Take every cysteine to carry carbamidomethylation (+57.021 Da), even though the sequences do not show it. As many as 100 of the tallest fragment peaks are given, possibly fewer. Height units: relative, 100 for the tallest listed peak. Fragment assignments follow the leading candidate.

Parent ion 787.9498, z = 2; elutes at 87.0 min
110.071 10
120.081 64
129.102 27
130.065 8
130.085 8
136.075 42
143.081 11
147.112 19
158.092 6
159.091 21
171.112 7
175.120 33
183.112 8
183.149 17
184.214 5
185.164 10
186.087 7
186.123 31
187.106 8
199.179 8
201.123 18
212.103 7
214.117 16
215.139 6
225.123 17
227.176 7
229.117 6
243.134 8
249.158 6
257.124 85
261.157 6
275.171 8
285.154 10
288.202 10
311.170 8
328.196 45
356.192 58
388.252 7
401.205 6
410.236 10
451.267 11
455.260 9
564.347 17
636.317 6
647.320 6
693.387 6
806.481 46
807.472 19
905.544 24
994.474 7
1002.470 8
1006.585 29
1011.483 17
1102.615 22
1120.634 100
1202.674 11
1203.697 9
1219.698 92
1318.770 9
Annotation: Imm-Y (136.075) | b2 (143.081) | y1-NH3 (158.092) | y1 (175.120) | int(TV-H2O) (183.112) | int(AN) (186.087) | int(NV-CO) (186.123) | int(TV) (201.123) | int(NV) (214.117) | int(LE-CO) (215.139) | int(LE-H2O) (225.123) | int(LE) (243.134) | b3 (257.124) | int(ANV) (285.154) | y2 (288.202) | a4 (328.196) | b4 (356.192) | y3 (451.267) | b5 (455.260) | y4 (564.347) | y5 (693.387) | y6 (806.481) | y7 (905.544) | y8 (1006.585) | y9-H2O (1102.615) | y9 (1120.634) | y10-NH3 (1202.674) | y10 (1219.698) | y11 (1318.770)
Sequence: AANVVNTVLELYLR
Probability: 99%
Alternative assignments: nothing close
Molecular formula: C71H119N19O21; Bonds covered: 12 of 13; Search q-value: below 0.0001; Stretches of unproven order: none

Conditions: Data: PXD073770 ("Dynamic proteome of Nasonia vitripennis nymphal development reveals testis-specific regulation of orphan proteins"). This sample is of Nasonia vitripennis origin. The digest was prepared with trypsin. Note that the instrument was Q Exactive HF.